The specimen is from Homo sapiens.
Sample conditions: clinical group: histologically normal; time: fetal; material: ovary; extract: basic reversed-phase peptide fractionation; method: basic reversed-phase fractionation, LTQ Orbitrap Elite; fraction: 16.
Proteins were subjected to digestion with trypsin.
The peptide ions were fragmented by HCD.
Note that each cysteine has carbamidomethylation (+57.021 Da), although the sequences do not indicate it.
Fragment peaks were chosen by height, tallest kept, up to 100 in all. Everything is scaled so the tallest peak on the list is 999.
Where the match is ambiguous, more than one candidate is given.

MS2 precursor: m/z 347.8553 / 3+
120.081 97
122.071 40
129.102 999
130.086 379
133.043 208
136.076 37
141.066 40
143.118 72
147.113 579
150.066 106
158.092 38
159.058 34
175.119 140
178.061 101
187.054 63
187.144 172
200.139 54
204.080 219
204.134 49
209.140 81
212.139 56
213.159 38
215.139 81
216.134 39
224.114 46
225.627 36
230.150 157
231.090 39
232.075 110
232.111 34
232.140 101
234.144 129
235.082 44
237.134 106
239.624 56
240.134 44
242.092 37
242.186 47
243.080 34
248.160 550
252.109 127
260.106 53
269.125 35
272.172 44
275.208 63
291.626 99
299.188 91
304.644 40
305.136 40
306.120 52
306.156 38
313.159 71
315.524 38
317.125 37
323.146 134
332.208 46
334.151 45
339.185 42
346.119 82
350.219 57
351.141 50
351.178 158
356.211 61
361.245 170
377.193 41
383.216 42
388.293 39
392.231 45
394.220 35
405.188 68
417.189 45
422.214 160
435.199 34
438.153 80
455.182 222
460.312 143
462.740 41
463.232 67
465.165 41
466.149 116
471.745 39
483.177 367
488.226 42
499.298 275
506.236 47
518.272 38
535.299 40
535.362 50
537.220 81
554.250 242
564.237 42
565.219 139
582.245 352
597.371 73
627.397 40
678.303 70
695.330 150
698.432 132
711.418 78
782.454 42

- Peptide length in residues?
  Peptide length = 9 residues.

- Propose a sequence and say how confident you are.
  VCANHVITK
ID confidence: firm, 99%
Runners-up: nothing close

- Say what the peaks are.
  147.113 (y1), 248.160 (y2), 361.245 (y3), 460.312 (y4), 597.371 (y5), 299.188 (y5++), 711.418 (y6), 356.211 (y6++), 782.454 (y7), 471.745 (y8++), 260.106 (b2), 582.245 (b5), 291.626 (b5++), 129.102 (y1-H2O), 130.086 (y1-NH3), 230.150 (y2-H2O), 383.216 (y7-NH3++), 462.740 (y8-H2O++), 463.232 (y8-NH3++), 564.237 (b5-H2O), 565.219 (b5-NH3), 232.111 (a2), 554.250 (a5), 323.146 (internal ANH), 346.119 (internal CAN), 350.219 (internal HVI), 351.178 (internal NHV), 422.214 (internal ANHV), 483.177 (internal CANH), 133.043 (imm. C(cam))